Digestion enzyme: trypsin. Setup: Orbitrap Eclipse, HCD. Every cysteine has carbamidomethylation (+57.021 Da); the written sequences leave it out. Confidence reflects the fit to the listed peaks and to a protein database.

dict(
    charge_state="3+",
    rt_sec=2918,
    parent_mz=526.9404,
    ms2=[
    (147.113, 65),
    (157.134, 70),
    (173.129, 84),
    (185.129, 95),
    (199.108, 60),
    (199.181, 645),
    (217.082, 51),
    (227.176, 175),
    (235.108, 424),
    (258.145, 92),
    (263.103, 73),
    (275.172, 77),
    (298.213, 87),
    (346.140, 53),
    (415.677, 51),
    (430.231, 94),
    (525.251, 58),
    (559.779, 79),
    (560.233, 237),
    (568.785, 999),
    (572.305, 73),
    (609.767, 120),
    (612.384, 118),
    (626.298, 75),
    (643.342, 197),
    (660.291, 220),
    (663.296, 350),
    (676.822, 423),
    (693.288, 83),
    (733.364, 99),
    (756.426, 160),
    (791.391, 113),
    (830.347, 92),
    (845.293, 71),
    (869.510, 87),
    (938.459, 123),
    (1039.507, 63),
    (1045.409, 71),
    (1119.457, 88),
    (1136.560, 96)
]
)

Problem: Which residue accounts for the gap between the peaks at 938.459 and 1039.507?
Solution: Delta = 101.048; match: threonine (T) (residue mass 101.048).

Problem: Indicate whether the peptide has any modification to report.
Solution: No.

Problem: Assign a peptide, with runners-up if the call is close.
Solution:
- LITDPTFKPCQMK (confidence 98%)

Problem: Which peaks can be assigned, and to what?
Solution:
y1	147.113
internal-PT	199.108
a2	199.181
internal-TD	217.082
b2	227.176
y9-H2O²⁺	559.779
y9²⁺	568.785
y10²⁺	626.298
y5	663.296
y11²⁺	676.822
y12²⁺	733.364
y6	791.391
y7	938.459
y8	1039.507
y9	1136.560
Probable second peptide in the scan: AIILAAAPGEK [z=2] - b2 185.129, b3 298.213, y4 430.231, y6 572.305, y7 643.342, y8 756.426, y9 869.510